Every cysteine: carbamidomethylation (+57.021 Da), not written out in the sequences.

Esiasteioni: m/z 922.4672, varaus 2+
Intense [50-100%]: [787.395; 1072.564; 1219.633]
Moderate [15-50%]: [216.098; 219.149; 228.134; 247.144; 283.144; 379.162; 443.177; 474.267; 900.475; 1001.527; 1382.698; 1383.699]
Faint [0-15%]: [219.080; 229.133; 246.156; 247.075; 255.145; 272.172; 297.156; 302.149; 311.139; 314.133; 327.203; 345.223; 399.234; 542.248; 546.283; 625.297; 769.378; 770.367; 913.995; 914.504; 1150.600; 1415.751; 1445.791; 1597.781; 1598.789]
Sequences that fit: {"FVSQYFATLPTDEVAR": 0.99}
Modified residues: none
Formula: C85H126N20O26
Monoisotopic mass: 1842.9152 Da
Precursor mass error: +2.5 ppm
Bonds covered: 10 of 15
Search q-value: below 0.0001
Protein match: CCAAT-binding factor domain-containing protein (LMXM_27_1450, E9AZ50)
Location: 134-149
Species: Leishmania mexicana
Annotation: 787.395 = y7; 1219.633 = y11; 1072.564 = y10; 474.267 = y4; 219.149 = a2; 1001.527 = y9; 216.098 = int(SQ); 900.475 = y8; 247.144 = b2; 1383.699 = y12 isotope; 1382.698 = y12; 379.162 = int(SQY); 443.177 = int(PTDE); 283.144 = int(YF-CO); 311.139 = int(YF); 770.367 = y7-NH3; 345.223 = y3; 1598.789 = b14; 542.248 = int(PTDEV); 1597.781 = y14; 314.133 = int(PTD); 769.378 = y7-H2O; 246.156 = y2; 625.297 = b5; 229.133 = b2-H2O

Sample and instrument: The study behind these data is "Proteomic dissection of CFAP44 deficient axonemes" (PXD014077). The sample material stems from Leishmania mexicana MHOM/GT/2001/U1103. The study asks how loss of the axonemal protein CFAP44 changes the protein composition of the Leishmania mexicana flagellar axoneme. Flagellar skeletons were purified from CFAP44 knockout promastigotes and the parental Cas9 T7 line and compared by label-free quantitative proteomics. The proteins were cleaved with trypsin. Mass spectrometer Q Exactive, fragmentation HCD.